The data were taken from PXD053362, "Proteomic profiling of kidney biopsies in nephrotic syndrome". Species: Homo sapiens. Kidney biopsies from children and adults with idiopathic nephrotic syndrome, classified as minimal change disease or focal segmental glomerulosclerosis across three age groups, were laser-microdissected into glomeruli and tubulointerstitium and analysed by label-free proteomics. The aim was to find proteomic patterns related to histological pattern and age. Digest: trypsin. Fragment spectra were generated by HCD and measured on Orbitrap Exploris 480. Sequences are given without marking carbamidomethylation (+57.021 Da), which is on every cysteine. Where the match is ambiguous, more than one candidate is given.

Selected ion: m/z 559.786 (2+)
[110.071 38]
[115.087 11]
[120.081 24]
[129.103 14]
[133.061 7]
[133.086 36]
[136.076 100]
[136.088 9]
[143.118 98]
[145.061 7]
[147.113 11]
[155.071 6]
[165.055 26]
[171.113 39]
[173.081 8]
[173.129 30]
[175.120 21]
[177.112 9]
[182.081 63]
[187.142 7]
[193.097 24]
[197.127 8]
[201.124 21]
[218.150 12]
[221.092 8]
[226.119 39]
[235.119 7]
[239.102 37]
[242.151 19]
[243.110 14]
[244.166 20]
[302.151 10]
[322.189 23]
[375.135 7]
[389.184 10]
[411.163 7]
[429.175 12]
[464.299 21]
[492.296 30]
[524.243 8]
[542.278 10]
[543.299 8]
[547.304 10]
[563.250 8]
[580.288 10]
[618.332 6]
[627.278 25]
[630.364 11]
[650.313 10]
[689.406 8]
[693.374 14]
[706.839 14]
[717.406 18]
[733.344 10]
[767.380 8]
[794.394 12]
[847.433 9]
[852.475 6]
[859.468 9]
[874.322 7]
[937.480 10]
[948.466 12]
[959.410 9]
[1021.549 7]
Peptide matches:
1. GLALHPQYGY (0.99)
Mods: none | Molecular formula: C53H75N13O14 | Monoisotopic mass: 1117.5556 Da | Bond coverage: 6 of 9 | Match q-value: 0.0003 | From protein: Low-density lipoprotein receptor-related protein 2 (LRP2, P98164) | Position in protein: 3325-3334 | Observed mass: 1117.557 Da | Termini: one end was not made by the enzyme
Peak assignments:
mz,ion
110.071,immonium H
136.076,immonium Y
143.118,a2
171.113,b2
182.081,y1
221.092,y2-H2O
226.119,internal PQ
235.119,internal HP
239.102,y2
242.151,b3
322.189,internal ALH
389.184,internal PQY
464.299,a5
492.296,b5
627.278,y5
689.406,a7
717.406,b7
937.480,b9
948.466,y8